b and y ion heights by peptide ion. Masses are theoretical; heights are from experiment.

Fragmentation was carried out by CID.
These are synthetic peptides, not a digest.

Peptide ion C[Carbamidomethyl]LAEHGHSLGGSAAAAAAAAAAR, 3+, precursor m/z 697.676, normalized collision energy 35
246.156 5 "y2"
317.193 9 "y3"
345.159 1 "b3"
388.230 22 "y4"
446.690 2 "b8^2"
459.267 33 "y5"
503.232 3 "b9^2"
530.305 44 "y6"
531.743 13 "b10^2"
560.254 9 "b11^2"
600.328 2 "y15^2"
601.342 58 "y7"
603.770 11 "b12^2"
611.261 3 "b5"
639.288 39 "b13^2"
643.844 3 "y16^2"
668.282 3 "b6"
672.379 44 "y8"
674.807 82 "b14^2"
710.325 42 "b15^2"
712.374 4 "y17^2"
740.884 3 "y18^2"
743.416 33 "y9"
745.844 100 "b16^2"
781.362 75 "b17^2"
805.341 5 "b7"
809.414 4 "y19^2"
814.453 25 "y10"
816.881 73 "b18^2"
852.400 50 "b19^2"
873.935 3 "y20^2"
885.490 6 "y11"
887.918 38 "b20^2"
892.373 1 "b8"
909.454 4 "y21^2"
923.437 26 "b21^2"
958.955 11 "b22^2"
972.522 4 "y12"
1005.457 2 "b9"
1029.544 2 "y13"
1086.565 5 "y14"

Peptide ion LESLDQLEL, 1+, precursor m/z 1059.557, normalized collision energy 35
443.250 2 "b4"
502.287 8 "y4"
558.277 9 "b5"
617.314 5 "y5"
686.336 37 "b6"
730.398 4 "y6"
799.420 89 "b7"
817.430 20 "y7"
928.462 100 "b8"
946.473 2 "y8"

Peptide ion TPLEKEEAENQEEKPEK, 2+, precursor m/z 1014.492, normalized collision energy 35
312.192 4 "b3"
373.208 100 "y3"
441.234 25 "b4"
501.303 63 "y4"
569.329 28 "b5"
571.272 2 "b10^2"
630.346 37 "y5"
635.302 2 "b11^2"
665.810 2 "y11^2"
698.372 23 "b6"
699.823 15 "b12^2"
730.331 4 "y12^2"
759.388 25 "y6"
764.344 4 "b13^2"
794.378 37 "y13^2"
827.415 35 "b7"
828.392 28 "b14^2"
858.900 41 "y14^2"
876.918 9 "b15^2"
887.447 14 "y7"
898.452 38 "b8"
915.442 58 "y15^2"
941.439 68 "b16^2"
963.968 22 "y16^2"
1001.490 63 "y8"
1027.494 33 "b9"
1130.532 40 "y9"
1141.537 12 "b10"
1201.570 64 "y10"
1269.596 22 "b11"
1330.612 53 "y11"
1398.638 36 "b12"
1459.655 72 "y12"
1527.681 71 "b13"
1587.750 24 "y13"
1655.776 89 "b14"
1716.792 8 "y14"
1829.876 5 "y15"
1881.871 1 "b16"

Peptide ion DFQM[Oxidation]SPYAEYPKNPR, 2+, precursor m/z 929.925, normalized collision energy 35
272.172 5 "y2"
386.215 6 "y3"
487.756 1 "y8^2"
514.310 3 "y4"
538.197 3 "b4"
569.288 2 "y9^2"
611.362 65 "y5"
617.814 25 "y10^2"
625.229 9 "b5"
661.330 20 "y11^2"
722.281 1 "b6"
774.426 46 "y6"
872.412 3 "y14^2"
885.345 5 "b7"
903.468 24 "y7"
956.382 4 "b8"
974.505 22 "y8"
1085.424 10 "b9"
1137.569 9 "y9"
1234.621 100 "y10"
1248.488 12 "b10"
1321.654 39 "y11"
1473.635 2 "b12"
1587.678 7 "b13"

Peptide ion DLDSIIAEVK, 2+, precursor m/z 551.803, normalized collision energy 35
229.118 19 "b2"
246.181 12 "y2"
344.145 14 "b3"
375.224 13 "y3"
380.234 1 "y7^2"
431.177 16 "b4"
437.748 4 "y8^2"
446.261 46 "y4"
494.290 2 "y9^2"
544.261 23 "b5"
559.345 65 "y5"
657.345 13 "b6"
672.429 21 "y6"
728.383 7 "b7"
759.461 21 "y7"
857.425 9 "b8"
874.488 100 "y8"
956.494 8 "b9"

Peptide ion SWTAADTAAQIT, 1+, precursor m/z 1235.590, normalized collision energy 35
733.315 3 "b7"
804.352 8 "b8"
861.431 2 "y9"
875.389 12 "b9"
962.479 2 "y10"
1003.448 24 "b10"
1116.532 100 "b11"

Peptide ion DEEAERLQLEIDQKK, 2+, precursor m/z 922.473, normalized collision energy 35
275.208 2 "y2"
374.119 1 "b3"
403.266 17 "y3"
486.225 3 "b8^2"
501.285 1 "y8^2"
518.293 9 "y4"
542.767 1 "b9^2"
607.288 3 "b10^2"
631.377 14 "y5"
635.878 8 "y10^2"
663.830 2 "b11^2"
700.399 1 "y11^2"
730.300 10 "b6"
735.917 15 "y12^2"
760.420 9 "y6"
785.373 1 "b13^2"
800.439 25 "y13^2"
843.384 9 "b7"
849.421 6 "b14^2"
864.960 71 "y14^2"
873.504 10 "y7"
971.443 25 "b8"
1001.563 2 "y8"
1084.527 26 "b9"
1114.647 5 "y9"
1213.570 49 "b10"
1270.748 3 "y10"
1326.654 44 "b11"
1441.681 100 "b12"
1569.739 25 "b13"
1697.834 11 "b14"

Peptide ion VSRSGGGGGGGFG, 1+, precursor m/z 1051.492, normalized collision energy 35
337.151 4 "y4"
343.209 33 "b3"
394.172 16 "y5"
430.241 26 "b4"
451.194 35 "y6"
487.262 11 "b5"
508.215 18 "y7"
544.284 18 "b6"
565.237 35 "y8"
601.305 30 "b7"
622.258 37 "y9"
658.327 30 "b8"
709.290 68 "y10"
715.348 35 "b9"
772.370 37 "b10"
829.391 49 "b11"
865.391 100 "y11"
952.423 30 "y12"
976.460 86 "b12"

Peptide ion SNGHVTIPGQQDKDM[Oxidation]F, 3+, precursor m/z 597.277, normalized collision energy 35
313.122 1 "y2"
355.185 1 "b7^2"
400.168 2 "y6^2"
403.711 2 "b8^2"
428.149 1 "y3"
432.222 2 "b9^2"
464.197 4 "y7^2"
495.231 2 "b5"
496.251 10 "b10^2"
541.235 100 "y9^2"
556.244 3 "y4"
560.281 10 "b11^2"
617.794 2 "b12^2"
671.271 11 "y5"
681.842 3 "b13^2"
697.835 1 "y12^2"
709.363 50 "b7"
739.355 9 "b14^2"
766.364 1 "y13^2"
794.875 2 "y14^2"
799.329 15 "y6"
812.873 79 "b15^2"
863.437 3 "b9"
984.409 2 "y8"
991.496 3 "b10"
1081.462 1 "y9"

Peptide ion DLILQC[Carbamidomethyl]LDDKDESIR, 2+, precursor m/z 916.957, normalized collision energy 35
288.203 2 "y2"
342.202 14 "b3"
375.235 13 "y3"
455.286 8 "b4"
489.230 2 "y8^2"
504.278 37 "y4"
545.772 2 "y9^2"
583.345 7 "b5"
607.808 2 "b10^2"
619.305 18 "y5"
625.788 11 "y10^2"
665.321 2 "b11^2"
689.817 9 "y11^2"
729.843 13 "b12^2"
743.376 60 "b6"
746.359 100 "y12^2"
747.400 79 "y6"
773.359 3 "b13^2"
802.901 41 "y13^2"
829.901 3 "b14^2"
856.460 11 "b7"
859.443 51 "y14^2"
862.427 49 "y7"
971.487 7 "b8"
977.453 39 "y8"
1086.514 12 "b9"
1090.537 29 "y9"
1214.609 5 "b10"
1250.568 57 "y10"
1329.635 23 "b11"
1378.627 22 "y11"
1458.678 10 "b12"
1491.711 19 "y12"
1545.710 3 "b13"
1658.794 4 "b14"

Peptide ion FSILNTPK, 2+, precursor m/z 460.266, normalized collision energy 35
147.113 2 "y1"
235.108 40 "b2"
244.166 13 "y2"
343.216 17 "y6^2"
345.213 8 "y3"
348.192 9 "b3"
386.732 2 "y7^2"
572.340 67 "y5"
575.319 3 "b5"
676.366 2 "b6"
685.424 100 "y6"
772.456 20 "y7"
773.419 8 "b7"

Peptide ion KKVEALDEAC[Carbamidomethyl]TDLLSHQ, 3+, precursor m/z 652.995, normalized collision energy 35
257.197 2 "b2"
284.135 12 "y2"
335.218 2 "b6^2"
356.266 4 "b3"
356.685 1 "y6^2"
371.167 39 "y3"
392.732 19 "b7^2"
407.209 3 "y7^2"
457.253 10 "b8^2"
484.251 48 "y4"
485.308 15 "b4"
487.224 20 "y8^2"
492.772 33 "b9^2"
522.743 4 "y9^2"
556.345 10 "b5"
572.787 44 "b10^2"
587.264 8 "y10^2"
597.336 33 "y5"
623.311 38 "b11^2"
644.777 8 "y11^2"
669.429 18 "b6"
680.824 38 "b12^2"
701.319 4 "y12^2"
712.362 54 "y6"
736.838 2 "y13^2"
737.366 39 "b13^2"
784.456 30 "b7"
793.908 48 "b14^2"
801.359 12 "y14^2"
813.410 79 "y7"
837.424 25 "b15^2"
850.893 3 "y15^2"
905.954 100 "b16^2"
913.499 20 "b8"
914.941 17 "y16^2"
973.441 44 "y8"
984.536 25 "b9"
1044.478 12 "y9"
1144.567 4 "b10"
1173.521 3 "y10"
1288.547 2 "y11"

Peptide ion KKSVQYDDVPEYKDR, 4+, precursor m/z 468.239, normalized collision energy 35
175.119 8 "y1"
257.197 1 "b2"
286.182 4 "b5^2"
290.146 11 "y2"
291.156 88 "y4^2"
344.229 2 "b3"
355.677 1 "y5^2"
367.713 11 "b6^2"
379.512 3 "y9^3"
404.203 63 "y6^2"
418.241 14 "y3"
425.227 11 "b7^2"
433.867 28 "y10^3"
443.298 5 "b4"
453.738 100 "y7^2"
476.553 2 "y11^3"
482.740 33 "b8^2"
509.576 3 "y12^3"
511.251 64 "y8^2"
532.275 6 "b9^2"
538.586 2 "y13^3"
565.946 9 "b14^3"
568.765 74 "y9^2"
571.356 6 "b5"
580.801 1 "b10^2"
581.304 55 "y4"
645.322 24 "b11^2"
650.296 96 "y10^2"
710.347 5 "y5"
714.326 3 "y11^2"
726.854 1 "b12^2"
807.400 31 "y6"
906.468 1 "y7"
1063.542 1 "b9"